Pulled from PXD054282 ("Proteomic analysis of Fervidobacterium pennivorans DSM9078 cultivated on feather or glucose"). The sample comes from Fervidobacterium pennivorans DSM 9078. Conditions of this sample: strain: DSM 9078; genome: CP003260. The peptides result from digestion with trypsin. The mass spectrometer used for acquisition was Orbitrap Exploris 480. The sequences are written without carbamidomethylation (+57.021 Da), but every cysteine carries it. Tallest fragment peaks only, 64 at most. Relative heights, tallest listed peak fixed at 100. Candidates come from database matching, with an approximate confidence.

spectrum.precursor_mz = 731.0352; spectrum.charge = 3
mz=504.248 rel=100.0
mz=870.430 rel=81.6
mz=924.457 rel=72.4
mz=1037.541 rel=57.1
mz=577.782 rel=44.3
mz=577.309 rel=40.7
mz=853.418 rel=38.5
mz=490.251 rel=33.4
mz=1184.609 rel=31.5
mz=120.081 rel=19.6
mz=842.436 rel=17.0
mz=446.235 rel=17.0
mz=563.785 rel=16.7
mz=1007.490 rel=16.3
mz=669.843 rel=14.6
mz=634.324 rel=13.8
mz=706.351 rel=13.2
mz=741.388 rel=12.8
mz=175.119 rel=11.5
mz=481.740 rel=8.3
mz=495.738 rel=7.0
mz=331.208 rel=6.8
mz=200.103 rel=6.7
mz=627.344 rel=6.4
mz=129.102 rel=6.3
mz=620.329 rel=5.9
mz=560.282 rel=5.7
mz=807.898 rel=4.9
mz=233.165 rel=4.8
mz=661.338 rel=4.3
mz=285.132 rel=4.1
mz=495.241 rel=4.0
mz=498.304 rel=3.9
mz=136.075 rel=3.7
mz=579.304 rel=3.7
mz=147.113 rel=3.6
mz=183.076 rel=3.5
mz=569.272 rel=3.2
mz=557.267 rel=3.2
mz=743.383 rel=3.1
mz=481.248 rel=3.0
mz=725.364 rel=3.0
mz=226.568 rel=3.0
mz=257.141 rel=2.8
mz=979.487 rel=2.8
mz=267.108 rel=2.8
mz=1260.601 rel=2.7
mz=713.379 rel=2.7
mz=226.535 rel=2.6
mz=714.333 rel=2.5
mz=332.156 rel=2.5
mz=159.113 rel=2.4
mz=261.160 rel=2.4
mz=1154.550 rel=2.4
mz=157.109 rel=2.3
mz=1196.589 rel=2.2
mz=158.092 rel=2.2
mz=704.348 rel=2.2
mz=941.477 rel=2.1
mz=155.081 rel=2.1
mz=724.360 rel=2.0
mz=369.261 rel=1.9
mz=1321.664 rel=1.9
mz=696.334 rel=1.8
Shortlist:
1. RIVEENEHFIAFEPYAAR (0.99)
Modified residues: none
Chemical formula: C100H147N27O29
Theoretical neutral mass: 2190.0858 Da
Error: -0.9 ppm
Backbone bonds with an ion: 12 of 17
Taxon: Fervidobacterium pennivorans
Order not shown by the fragments: R1-V3, P14-A17
Peak annotations: imm(F) = 120.081, imm(Y) = 136.075, y1-H2O = 157.109, y1-NH3 = 158.092, y1 = 175.119, internal FI-CO = 233.165, internal HF-CO = 257.141, internal FI = 261.160, internal EH = 267.108, internal HF = 285.132, b3 = 369.261, b8-H2O++ = 495.241, b8-NH3++ = 495.738, b4 = 498.304, b8++ = 504.248, y5-NH3 = 560.282, b9-NH3++ = 569.272, y5 = 577.309, b9++ = 577.782, b5 = 627.344, b10++ = 634.324, y11++ = 661.338, b11++ = 669.843, y6 = 706.351, b6-NH3 = 724.360, prec-NH3+++ = 725.364, b6 = 741.388, b12++ = 743.383, b13++ = 807.898, a7 = 842.436, y7 = 853.418, b7 = 870.430, y8 = 924.457, b8 = 1007.490, y9 = 1037.541, b9 = 1154.550, y10 = 1184.609, y11 = 1321.664